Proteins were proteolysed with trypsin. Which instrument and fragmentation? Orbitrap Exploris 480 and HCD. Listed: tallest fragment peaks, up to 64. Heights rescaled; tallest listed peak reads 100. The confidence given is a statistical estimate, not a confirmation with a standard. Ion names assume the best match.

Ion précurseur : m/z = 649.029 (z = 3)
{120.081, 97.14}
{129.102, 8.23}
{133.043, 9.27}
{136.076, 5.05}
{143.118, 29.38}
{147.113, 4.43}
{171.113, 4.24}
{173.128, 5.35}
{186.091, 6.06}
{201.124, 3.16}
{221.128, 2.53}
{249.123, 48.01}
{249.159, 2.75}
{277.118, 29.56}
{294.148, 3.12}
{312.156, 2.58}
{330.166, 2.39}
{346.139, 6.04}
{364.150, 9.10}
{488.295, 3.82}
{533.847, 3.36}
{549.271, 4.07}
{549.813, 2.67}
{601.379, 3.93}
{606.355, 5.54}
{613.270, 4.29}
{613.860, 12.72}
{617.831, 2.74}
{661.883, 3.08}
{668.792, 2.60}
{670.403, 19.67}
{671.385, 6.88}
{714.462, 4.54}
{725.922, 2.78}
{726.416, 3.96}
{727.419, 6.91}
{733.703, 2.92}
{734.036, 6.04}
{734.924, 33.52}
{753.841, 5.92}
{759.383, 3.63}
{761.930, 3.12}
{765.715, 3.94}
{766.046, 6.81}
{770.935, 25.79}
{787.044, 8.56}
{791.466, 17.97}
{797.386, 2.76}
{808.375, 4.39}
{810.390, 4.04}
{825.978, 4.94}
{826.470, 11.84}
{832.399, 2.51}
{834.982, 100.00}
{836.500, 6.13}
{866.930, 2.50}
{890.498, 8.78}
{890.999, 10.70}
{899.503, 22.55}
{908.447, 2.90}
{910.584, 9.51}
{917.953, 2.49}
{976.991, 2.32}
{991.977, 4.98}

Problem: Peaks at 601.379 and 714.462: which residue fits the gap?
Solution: The step is 113.083; leucine or isoleucine (L/I) has residue mass 113.084 and matches it.

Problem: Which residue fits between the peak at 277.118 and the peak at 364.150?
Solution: The observed gap, 87.032, agrees with the residue mass of serine (S), 87.032.

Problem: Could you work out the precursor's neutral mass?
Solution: The neutral mass is 1944.065 Da, from (m/z − 1.00728) × 3.

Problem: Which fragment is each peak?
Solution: 834.982 is y14 2+; 120.081 is F immonium; 249.123 is a2; 734.924 is y12 2+; 277.118 is b2; 899.503 is y15 2+; 670.403 is y11 2+; 791.466 is y13 2+; 613.860 is y10 2+; 826.470 is y14-NH3 2+; 890.999 is y15-H2O 2+ isotope; 910.584 is y8; 133.043 is C(cam) immonium; 364.150 is b3; 890.498 is y15-H2O 2+; 129.102 is y1-H2O; 346.139 is b3-H2O; 173.128 is internal SL-CO; 825.978 is y14-H2O 2+; 714.462 is y6; 147.113 is y1; 726.416 is y12-NH3 2+; 601.379 is y5; 488.295 is y4; 533.847 is y9 2+; 201.124 is internal SL; 661.883 is y11-NH3 2+; 725.922 is y12-H2O 2+; 312.156 is internal ESL-H2O; 330.166 is internal ESL

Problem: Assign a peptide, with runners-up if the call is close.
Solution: FESLELC(cam)RPVLLQGRK
Match confidence: confident, 99%

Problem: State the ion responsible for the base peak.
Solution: m/z: 834.982 | Ion: y14 2+ | Description: the last 14 residues (SLELCRPVLLQGRK), charge 2+

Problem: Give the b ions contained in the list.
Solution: b2 and b3.